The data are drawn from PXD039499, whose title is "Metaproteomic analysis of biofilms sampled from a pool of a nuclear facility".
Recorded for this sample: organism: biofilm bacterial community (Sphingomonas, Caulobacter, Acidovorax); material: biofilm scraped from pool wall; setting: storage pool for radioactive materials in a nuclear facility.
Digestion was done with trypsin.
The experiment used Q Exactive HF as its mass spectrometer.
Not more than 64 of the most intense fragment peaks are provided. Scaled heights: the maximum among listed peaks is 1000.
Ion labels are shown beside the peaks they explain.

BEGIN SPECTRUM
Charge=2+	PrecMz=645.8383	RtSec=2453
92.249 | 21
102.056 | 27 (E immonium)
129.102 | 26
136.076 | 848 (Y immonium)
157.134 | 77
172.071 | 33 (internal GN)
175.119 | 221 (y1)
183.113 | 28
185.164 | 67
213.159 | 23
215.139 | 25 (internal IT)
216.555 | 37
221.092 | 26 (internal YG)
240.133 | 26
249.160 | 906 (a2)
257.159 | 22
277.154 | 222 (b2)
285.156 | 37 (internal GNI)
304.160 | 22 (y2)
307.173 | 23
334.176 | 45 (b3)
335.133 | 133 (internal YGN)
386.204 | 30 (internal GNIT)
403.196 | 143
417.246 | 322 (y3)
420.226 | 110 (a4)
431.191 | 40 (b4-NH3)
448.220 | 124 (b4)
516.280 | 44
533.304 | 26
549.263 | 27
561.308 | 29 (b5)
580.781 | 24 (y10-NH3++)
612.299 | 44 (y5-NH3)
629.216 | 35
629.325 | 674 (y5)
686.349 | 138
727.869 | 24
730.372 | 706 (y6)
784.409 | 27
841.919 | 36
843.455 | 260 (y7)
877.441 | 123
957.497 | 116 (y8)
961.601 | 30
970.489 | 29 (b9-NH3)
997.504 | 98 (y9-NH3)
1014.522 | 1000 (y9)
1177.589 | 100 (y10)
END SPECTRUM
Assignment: LYGNITPDIER
Confidence: 0.99
Calculated monoisotopic mass: 1289.6616 Da | Explained intensity: 86% | Order taken from the database: P7-D8